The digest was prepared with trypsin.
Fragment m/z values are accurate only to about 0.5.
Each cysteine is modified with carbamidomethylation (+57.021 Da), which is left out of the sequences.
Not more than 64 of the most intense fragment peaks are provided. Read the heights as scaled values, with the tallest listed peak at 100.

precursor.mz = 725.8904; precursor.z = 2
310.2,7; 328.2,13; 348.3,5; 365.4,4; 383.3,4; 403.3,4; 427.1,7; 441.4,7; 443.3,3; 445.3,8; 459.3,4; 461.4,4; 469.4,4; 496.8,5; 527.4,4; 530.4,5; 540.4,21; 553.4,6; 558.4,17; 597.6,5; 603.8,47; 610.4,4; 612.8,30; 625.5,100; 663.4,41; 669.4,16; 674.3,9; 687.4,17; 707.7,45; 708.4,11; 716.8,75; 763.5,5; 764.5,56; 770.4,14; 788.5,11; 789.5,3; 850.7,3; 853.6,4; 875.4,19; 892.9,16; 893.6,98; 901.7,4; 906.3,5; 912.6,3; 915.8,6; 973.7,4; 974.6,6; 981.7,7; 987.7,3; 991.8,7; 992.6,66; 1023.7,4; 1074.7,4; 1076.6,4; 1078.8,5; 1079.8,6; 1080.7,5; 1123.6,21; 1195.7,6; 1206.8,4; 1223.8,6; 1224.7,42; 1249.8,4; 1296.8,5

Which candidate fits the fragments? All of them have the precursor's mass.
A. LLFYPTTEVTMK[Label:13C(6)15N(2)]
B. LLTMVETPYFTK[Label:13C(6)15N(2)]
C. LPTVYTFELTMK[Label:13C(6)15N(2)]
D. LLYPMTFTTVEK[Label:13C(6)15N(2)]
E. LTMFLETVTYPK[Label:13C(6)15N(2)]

B, that is, LLTMVETPYFTK[Label:13C(6)15N(2)]. Series b and y, matched ions: 5 for A, 17 for B, 2 for C, 5 for D and 4 for E.

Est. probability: 99%
Peak labels: y3 +FTK[Label:13C(6)15N(2)] (403.3) | y5 +PY (663.4) | y6 +T (764.5) | y7 +E (893.6) | y8 +V (992.6) | y9 +M (1123.6) | y10 +T (1224.7) | y10(2+) (612.8) | b3 +LLT (328.2) | b4 +M (459.3) | b5 +V (558.4) | b6 +E (687.4) | b7 +T (788.5) | b10 +PYF (1195.7) | b11 +T (1296.8) | y8-H2O (974.6) | b3-H2O (310.2) | b4-H2O (441.4) | b5-H2O (540.4) | b7-H2O (770.4) | a5 (530.4) | y11(2+) or b6-H2O (669.4) | precursor-H2O(2+) (716.8) | b7+i (789.5)